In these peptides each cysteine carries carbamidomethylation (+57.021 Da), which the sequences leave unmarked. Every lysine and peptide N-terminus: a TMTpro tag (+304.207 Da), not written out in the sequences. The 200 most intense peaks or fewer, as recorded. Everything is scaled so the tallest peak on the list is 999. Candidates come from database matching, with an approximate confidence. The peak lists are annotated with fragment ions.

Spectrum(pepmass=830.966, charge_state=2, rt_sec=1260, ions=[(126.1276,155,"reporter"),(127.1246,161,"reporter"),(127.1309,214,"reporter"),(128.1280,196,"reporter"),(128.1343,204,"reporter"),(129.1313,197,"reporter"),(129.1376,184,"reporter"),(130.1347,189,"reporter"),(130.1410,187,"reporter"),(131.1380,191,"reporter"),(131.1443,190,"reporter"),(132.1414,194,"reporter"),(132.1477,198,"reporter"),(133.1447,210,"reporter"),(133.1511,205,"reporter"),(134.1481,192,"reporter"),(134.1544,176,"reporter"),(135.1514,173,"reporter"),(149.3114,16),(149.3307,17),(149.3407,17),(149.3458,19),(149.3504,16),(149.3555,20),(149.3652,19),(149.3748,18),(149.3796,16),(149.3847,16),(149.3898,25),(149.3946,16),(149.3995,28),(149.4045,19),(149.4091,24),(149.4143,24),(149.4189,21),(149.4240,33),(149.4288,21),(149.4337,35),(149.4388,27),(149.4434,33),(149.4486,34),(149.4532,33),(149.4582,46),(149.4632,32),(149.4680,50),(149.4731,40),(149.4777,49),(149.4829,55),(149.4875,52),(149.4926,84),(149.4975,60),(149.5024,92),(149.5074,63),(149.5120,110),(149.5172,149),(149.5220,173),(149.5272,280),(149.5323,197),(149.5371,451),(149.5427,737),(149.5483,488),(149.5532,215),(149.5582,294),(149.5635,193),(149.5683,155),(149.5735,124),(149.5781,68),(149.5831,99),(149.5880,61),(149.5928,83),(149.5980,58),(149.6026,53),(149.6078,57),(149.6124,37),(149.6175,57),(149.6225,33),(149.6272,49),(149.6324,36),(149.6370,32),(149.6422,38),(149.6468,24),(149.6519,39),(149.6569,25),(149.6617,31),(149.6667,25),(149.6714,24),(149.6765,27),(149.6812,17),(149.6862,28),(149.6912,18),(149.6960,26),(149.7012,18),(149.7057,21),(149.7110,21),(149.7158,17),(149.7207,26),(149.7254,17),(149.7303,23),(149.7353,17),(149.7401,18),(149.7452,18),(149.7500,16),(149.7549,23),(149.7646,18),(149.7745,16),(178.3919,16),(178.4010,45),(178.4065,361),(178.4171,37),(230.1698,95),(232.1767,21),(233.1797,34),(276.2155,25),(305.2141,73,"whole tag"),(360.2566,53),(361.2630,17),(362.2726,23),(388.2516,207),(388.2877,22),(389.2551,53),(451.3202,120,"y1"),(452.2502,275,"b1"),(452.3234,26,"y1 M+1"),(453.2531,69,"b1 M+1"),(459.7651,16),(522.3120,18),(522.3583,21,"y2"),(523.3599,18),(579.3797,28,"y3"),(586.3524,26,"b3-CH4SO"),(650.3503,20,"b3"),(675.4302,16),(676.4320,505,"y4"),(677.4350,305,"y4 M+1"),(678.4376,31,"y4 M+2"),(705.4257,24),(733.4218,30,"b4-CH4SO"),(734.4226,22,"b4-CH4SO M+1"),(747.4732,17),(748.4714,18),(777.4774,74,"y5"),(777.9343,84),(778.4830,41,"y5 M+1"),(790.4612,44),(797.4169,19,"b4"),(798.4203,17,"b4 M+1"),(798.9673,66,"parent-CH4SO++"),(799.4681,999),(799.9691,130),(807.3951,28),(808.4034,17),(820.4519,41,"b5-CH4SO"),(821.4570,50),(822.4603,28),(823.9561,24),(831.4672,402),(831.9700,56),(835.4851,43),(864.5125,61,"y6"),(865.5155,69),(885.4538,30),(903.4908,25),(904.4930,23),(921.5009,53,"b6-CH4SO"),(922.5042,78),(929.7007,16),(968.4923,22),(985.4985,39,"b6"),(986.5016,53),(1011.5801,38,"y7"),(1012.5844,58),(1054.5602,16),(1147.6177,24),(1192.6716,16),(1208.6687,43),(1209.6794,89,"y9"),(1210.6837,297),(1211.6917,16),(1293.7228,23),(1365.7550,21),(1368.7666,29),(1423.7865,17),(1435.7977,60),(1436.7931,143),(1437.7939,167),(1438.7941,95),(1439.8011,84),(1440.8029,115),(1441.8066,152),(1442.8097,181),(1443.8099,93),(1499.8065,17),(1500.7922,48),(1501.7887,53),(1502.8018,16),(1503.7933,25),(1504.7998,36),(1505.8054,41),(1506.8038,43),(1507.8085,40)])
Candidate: M[Oxidation]PTFSTPGAK
ID confidence: 90%
PTMs: oxidation on M1 | Molecular formula: C62[13C]14H123N13[15N]4O21S | Cleavages seen: 8 of 9 | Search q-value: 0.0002 | Taxon: Homo sapiens | Order taken from the database: P2-T3

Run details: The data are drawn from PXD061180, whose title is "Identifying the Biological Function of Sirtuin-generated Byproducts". The sample comes from Homo sapiens. The study asks whether O-acetyl-ADP-ribose, a byproduct of sirtuin deacetylation, and related metabolites bind proteins. HCT116 cell lysates were treated with water or each metabolite, heated over a temperature gradient, and the soluble proteome was quantified in one TMTpro multiplex using a proteome integral solubility (PISA) assay. The runs are basic reversed-phase fractions of that single multiplex. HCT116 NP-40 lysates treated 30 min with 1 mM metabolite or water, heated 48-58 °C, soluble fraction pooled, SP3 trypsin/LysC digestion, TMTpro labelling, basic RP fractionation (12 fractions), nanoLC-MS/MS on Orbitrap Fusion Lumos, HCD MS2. The sample: strain: HCT116; material: cell lysate; extract: soluble fraction after 48-58 °C heat gradient; multiplexed treatments: water control, O-acetyl-ADP-ribose, ADP-ribose, nicotinamide, NAD, AMP (1 mM each). Protease: trypsin. Setup: Orbitrap Fusion Lumos, HCD.